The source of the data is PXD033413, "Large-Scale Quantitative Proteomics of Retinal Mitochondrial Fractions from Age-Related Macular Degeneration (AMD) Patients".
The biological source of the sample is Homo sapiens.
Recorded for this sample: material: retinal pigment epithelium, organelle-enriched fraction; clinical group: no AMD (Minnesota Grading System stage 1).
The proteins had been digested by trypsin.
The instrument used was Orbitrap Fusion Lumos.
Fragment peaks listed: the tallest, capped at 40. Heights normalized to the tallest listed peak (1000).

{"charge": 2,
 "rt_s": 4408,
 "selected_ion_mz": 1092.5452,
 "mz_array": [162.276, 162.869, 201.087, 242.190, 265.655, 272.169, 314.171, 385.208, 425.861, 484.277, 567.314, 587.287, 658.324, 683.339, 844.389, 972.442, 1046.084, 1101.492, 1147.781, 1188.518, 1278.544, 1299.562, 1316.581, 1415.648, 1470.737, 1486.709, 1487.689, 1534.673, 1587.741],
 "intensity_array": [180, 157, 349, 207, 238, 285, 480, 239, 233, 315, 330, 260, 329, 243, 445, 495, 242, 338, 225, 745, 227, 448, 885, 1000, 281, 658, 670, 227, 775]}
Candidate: AELVALTAVQSEQGEAGGGGSPR (almost certain)
Molecular formula: C90H150N28O35 | Cleavages seen: 14 of 22 | From protein: Potassium voltage-gated channel subfamily KQT member 4 (KCNQ4, P56696) | Neutral mass: 2183.076 Da
Fragment ions: 272.169 = y2; 587.287 = y7; 658.324 = y8; 844.389 = y10; 972.442 = y11; 1101.492 = y12; 1188.518 = y13; 1316.581 = y14; 1415.648 = y15; 1486.709 = y16; 1587.741 = y17; 201.087 = b2; 314.171 = b3; 484.277 = b5; 1299.562 = y14-NH3